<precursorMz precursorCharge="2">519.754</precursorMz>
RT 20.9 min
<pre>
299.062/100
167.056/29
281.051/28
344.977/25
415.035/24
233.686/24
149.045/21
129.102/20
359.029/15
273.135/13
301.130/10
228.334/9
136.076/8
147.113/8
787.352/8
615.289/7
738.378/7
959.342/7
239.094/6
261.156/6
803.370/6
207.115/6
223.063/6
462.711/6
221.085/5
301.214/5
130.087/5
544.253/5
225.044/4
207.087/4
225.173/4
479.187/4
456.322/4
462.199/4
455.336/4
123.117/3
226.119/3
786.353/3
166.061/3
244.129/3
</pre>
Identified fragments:
* 147.113 = y1 +K
* 261.156 = y2 +N
* 738.378 = y7
* 301.130 = b2 +HY
* 544.253 = b5 +SGV
* 615.289 = b6 +A
* 129.102 = y1-H2O
* 130.087 = y1-NH3
* 244.129 = y2-NH3
* 273.135 = a2
* 136.076 = imm. Y
Assignment: HYSGVAYNK
Confidence in the match: 0.90
Modifications: none | Molecular formula: C47H67N13O14 | Calculated mass: 1037.4930 Da | Bonds covered: 5 of 8 | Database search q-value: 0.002 | Organism: Kingella kingae | Neutral mass: 1037.493 Da | Cleavage: one end was not made by the enzyme

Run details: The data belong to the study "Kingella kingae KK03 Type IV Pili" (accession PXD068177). Organism(s): Kingella kingae PYKK081. Proteomic identification of proteins in purified type IV pili from wild-type Kingella kingae strain KK03, used to find the minor pilins that make up the pilus. A single pilus preparation was analysed; the rest of the study used genetics, adherence, motility and transformation assays. The proteins underwent trypsin digestion. Note that the instrument was Orbitrap Exploris 480.